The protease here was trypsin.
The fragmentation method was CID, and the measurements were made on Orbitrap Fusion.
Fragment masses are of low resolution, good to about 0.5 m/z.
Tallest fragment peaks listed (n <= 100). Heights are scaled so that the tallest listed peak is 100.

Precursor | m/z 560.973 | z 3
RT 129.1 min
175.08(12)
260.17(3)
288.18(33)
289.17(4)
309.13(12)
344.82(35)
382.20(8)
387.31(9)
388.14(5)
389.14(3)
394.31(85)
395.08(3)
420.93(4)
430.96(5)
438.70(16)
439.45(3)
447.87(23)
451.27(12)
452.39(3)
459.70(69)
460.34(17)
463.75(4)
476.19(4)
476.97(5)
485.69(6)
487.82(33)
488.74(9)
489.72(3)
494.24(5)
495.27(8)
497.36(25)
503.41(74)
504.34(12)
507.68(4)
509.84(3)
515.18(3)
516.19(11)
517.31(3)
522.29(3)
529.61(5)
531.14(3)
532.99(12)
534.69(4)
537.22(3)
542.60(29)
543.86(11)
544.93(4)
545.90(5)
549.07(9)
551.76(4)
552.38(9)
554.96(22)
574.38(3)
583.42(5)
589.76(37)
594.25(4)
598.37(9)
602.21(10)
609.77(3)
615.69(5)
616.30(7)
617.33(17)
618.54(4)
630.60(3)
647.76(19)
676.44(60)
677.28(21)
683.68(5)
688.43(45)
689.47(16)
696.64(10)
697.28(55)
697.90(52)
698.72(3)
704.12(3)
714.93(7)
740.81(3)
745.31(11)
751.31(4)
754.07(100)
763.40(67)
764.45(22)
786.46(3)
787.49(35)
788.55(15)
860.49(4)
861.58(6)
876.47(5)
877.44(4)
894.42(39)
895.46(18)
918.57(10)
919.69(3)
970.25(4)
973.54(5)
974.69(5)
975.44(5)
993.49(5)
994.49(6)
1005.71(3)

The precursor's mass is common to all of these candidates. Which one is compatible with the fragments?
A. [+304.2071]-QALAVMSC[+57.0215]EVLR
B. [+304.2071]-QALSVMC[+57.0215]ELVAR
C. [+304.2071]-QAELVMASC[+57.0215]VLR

Answer: A
Matching the b and y ions to the spectrum gives 19 for A, 9 for B and 5 for C.

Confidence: 0.99
Fragment assignments:
mz,ion
175.08,y1
288.18,y2
387.31,y3
516.19,y4
676.44,y5
763.40,y6
382.20,y6²⁺
894.42,y7
447.87,y7²⁺
993.49,y8
497.36,y8²⁺
532.99,y9²⁺
589.76,y10²⁺
617.33,b3
688.43,b4
344.82,b4²⁺
787.49,b5
918.57,b6
459.70,b6²⁺
1005.71,b7
503.41,b7²⁺
647.76,b9²⁺
697.28,b10²⁺
754.07,b11²⁺
438.70,y7-H2O²⁺
554.96,precursor-H2O³⁺
517.31,y4 13C
677.28,y5 13C
689.47,b4 13C
764.45,y6 13C
788.55,b5 13C
895.46,y7 13C
919.69,b6 13C